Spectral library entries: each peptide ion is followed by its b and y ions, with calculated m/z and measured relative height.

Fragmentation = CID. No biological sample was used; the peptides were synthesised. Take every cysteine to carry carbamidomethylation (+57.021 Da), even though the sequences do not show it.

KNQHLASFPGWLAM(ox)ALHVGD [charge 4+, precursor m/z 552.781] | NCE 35
Peak: 170.092 / 1 "b(4) 3+"; Peak: 186.106 / 1 "b(3) 2+"; Peak: 191.066 / 7 "y(2)"; Peak: 214.100 / 1 "y(4) 2+"; Peak: 231.466 / 1 "b(6) 3+"; Peak: 243.145 / 1 "b(2)";
Peak: 254.635 / 1 "b(4) 2+"; Peak: 260.477 / 1 "b(7) 3+"; Peak: 290.135 / 13 "y(3)"; Peak: 306.161 / 3 "y(6) 2+"; Peak: 309.500 / 1 "b(8) 3+"; Peak: 311.177 / 2 "b(5) 2+";
Peak: 346.696 / 3 "b(6) 2+"; Peak: 371.204 / 1 "b(3)"; Peak: 379.679 / 9 "y(7) 2+"; Peak: 390.212 / 1 "b(7) 2+"; Peak: 415.197 / 21 "y(8) 2+"; Peak: 422.884 / 46 "b(11) 3+";
Peak: 427.194 / 56 "y(4)"; Peak: 460.579 / 2 "b(12) 3+"; Peak: 463.746 / 5 "b(8) 2+"; Peak: 471.739 / 15 "y(9) 2+"; Peak: 508.263 / 10 "b(4)"; Peak: 512.272 / 6 "b(9) 2+";
Peak: 533.270 / 56 "b(14) 3+"; Peak: 540.278 / 40 "y(5)"; Peak: 540.783 / 40 "b(10) 2+"; Peak: 556.949 / 14 "b(15) 3+"; Peak: 564.779 / 1 "y(10) 2+"; Peak: 593.290 / 1 "y(11) 2+";
Peak: 594.643 / 54 "b(16) 3+"; Peak: 611.315 / 16 "y(6)"; Peak: 613.307 / 2 "y(17) 3+"; Peak: 621.347 / 1 "b(5)"; Peak: 633.823 / 52 "b(11) 2+"; Peak: 641.816 / 5 "y(12) 2+";
Peak: 655.993 / 1 "y(18) 3+"; Peak: 690.365 / 54 "b(12) 2+"; Peak: 692.360 / 100 "b(19) 3+"; Peak: 692.384 / 100 "b(6)"; Peak: 694.007 / 4 "y(19) 3+"; Peak: 715.350 / 9 "y(13) 2+";
Peak: 725.883 / 25 "b(13) 2+"; Peak: 758.350 / 36 "y(7)"; Peak: 779.416 / 2 "b(7)"; Peak: 799.401 / 16 "b(14) 2+"; Peak: 829.387 / 36 "y(8)"; Peak: 834.919 / 35 "b(15) 2+";
Peak: 850.927 / 1 "y(16) 2+"; Peak: 891.461 / 2 "b(16) 2+"; Peak: 919.456 / 1 "y(17) 2+"; Peak: 926.484 / 2 "b(8)"; Peak: 942.471 / 3 "y(9)"; Peak: 983.486 / 1 "y(18) 2+";
Peak: 1080.558 / 1 "b(10)"; Peak: 1128.551 / 1 "y(10)"; Peak: 1266.638 / 1 "b(11)"; Peak: 1282.625 / 1 "y(12)"

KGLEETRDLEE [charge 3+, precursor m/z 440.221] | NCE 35
Peak: 148.060 / 6 "y(1)"; Peak: 150.108 / 1 "b(3) 2+"; Peak: 186.124 / 1 "b(2)"; Peak: 277.103 / 1 "y(2)"; Peak: 279.150 / 1 "b(5) 2+"; Peak: 299.208 / 1 "b(3)";
Peak: 329.674 / 1 "b(6) 2+"; Peak: 331.161 / 1 "y(5) 2+"; Peak: 381.685 / 1 "y(6) 2+"; Peak: 390.187 / 1 "y(3)"; Peak: 407.725 / 2 "b(7) 2+"; Peak: 428.250 / 10 "b(4)";
Peak: 465.238 / 1 "b(8) 2+"; Peak: 505.214 / 1 "y(4)"; Peak: 510.728 / 1 "y(8) 2+"; Peak: 521.780 / 7 "b(9) 2+"; Peak: 557.293 / 1 "b(5)"; Peak: 567.270 / 1 "y(9) 2+";
Peak: 586.301 / 100 "b(10) 2+"; Peak: 658.341 / 1 "b(6)"; Peak: 661.315 / 1 "y(5)"; Peak: 762.363 / 1 "y(6)"; Peak: 929.469 / 1 "b(8)"

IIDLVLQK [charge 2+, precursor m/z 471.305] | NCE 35
Peak: 227.175 / 49 "b(2)"; Peak: 244.166 / 1 "y(4) 2+"; Peak: 275.171 / 3 "y(2)"; Peak: 300.708 / 1 "y(5) 2+"; Peak: 342.202 / 14 "b(3)"; Peak: 358.221 / 1 "y(6) 2+";
Peak: 388.255 / 12 "y(3)"; Peak: 455.286 / 6 "b(4)"; Peak: 487.324 / 13 "y(4)"; Peak: 554.355 / 9 "b(5)"; Peak: 600.408 / 15 "y(5)"; Peak: 667.439 / 5 "b(6)";
Peak: 715.435 / 100 "y(6)"; Peak: 795.497 / 7 "b(7)"; Peak: 828.519 / 12 "y(7)"

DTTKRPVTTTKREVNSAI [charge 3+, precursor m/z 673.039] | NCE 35
Peak: 203.139 / 2 "y(2)"; Peak: 217.082 / 2 "b(2)"; Peak: 290.171 / 2 "y(3)"; Peak: 318.130 / 1 "b(3)"; Peak: 350.193 / 1 "b(6) 2+"; Peak: 394.717 / 1 "y(7) 2+";
Peak: 399.727 / 2 "b(7) 2+"; Peak: 404.214 / 2 "y(4)"; Peak: 446.225 / 1 "b(4)"; Peak: 450.251 / 3 "b(8) 2+"; Peak: 458.764 / 2 "y(8) 2+"; Peak: 500.775 / 5 "b(9) 2+";
Peak: 503.282 / 1 "y(5)"; Peak: 509.288 / 4 "y(9) 2+"; Peak: 551.299 / 14 "b(10) 2+"; Peak: 559.812 / 4 "y(10) 2+"; Peak: 602.326 / 14 "b(5)"; Peak: 610.336 / 5 "y(11) 2+";
Peak: 615.346 / 36 "b(11) 2+"; Peak: 632.325 / 6 "y(6)"; Peak: 659.870 / 2 "y(12) 2+"; Peak: 693.397 / 8 "b(12) 2+"; Peak: 699.378 / 2 "b(6)"; Peak: 708.396 / 5 "y(13) 2+";
Peak: 757.918 / 12 "b(13) 2+"; Peak: 786.447 / 8 "y(14) 2+"; Peak: 788.426 / 7 "y(7)"; Peak: 798.447 / 6 "b(7)"; Peak: 807.452 / 35 "b(14) 2+"; Peak: 850.494 / 13 "y(15) 2+";
Peak: 864.474 / 35 "b(15) 2+"; Peak: 899.495 / 32 "b(8)"; Peak: 901.018 / 18 "y(16) 2+"; Peak: 916.521 / 3 "y(8)"; Peak: 943.508 / 100 "b(17) 2+"; Peak: 951.542 / 1 "y(17) 2+";
Peak: 1000.542 / 1 "b(9)"; Peak: 1017.569 / 3 "y(9)"; Peak: 1101.590 / 2 "b(10)"; Peak: 1118.616 / 2 "y(10)"; Peak: 1219.664 / 1 "y(11)"; Peak: 1229.685 / 1 "b(11)";
Peak: 1415.785 / 1 "y(13)"; Peak: 1514.828 / 1 "b(13)"

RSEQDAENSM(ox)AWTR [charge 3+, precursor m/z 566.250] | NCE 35
Peak: 175.119 / 14 "y(1)"; Peak: 187.095 / 4 "b(3) 2+"; Peak: 244.140 / 8 "b(2)"; Peak: 251.124 / 4 "b(4) 2+"; Peak: 267.145 / 1 "y(4) 2+"; Peak: 276.167 / 52 "y(2)";
Peak: 308.638 / 8 "b(5) 2+"; Peak: 340.663 / 7 "y(5) 2+"; Peak: 344.156 / 17 "b(6) 2+"; Peak: 373.183 / 10 "b(3)"; Peak: 384.179 / 12 "y(6) 2+"; Peak: 408.678 / 22 "b(7) 2+";
Peak: 441.200 / 23 "y(7) 2+"; Peak: 462.246 / 46 "y(3)"; Peak: 465.699 / 19 "b(8) 2+"; Peak: 501.242 / 21 "b(4)"; Peak: 509.215 / 49 "b(9) 2+"; Peak: 533.283 / 100 "y(4)";
Peak: 541.240 / 41 "y(9) 2+"; Peak: 582.733 / 16 "b(10) 2+"; Peak: 616.269 / 25 "b(5)"; Peak: 618.251 / 33 "b(11) 2+"; Peak: 662.783 / 7 "y(11) 2+"; Peak: 680.318 / 30 "y(5)";
Peak: 687.306 / 36 "b(6)"; Peak: 711.291 / 69 "b(12) 2+"; Peak: 727.304 / 12 "y(12) 2+"; Peak: 761.815 / 27 "b(13) 2+"; Peak: 767.350 / 26 "y(6)"; Peak: 770.820 / 8 "y(13) 2+";
Peak: 816.348 / 34 "b(7)"; Peak: 881.393 / 18 "y(7)"; Peak: 930.391 / 13 "b(8)"; Peak: 1010.436 / 3 "y(8)"; Peak: 1017.423 / 2 "b(9)"; Peak: 1081.473 / 1 "y(9)";
Peak: 1164.459 / 1 "b(10)"; Peak: 1235.496 / 1 "b(11)"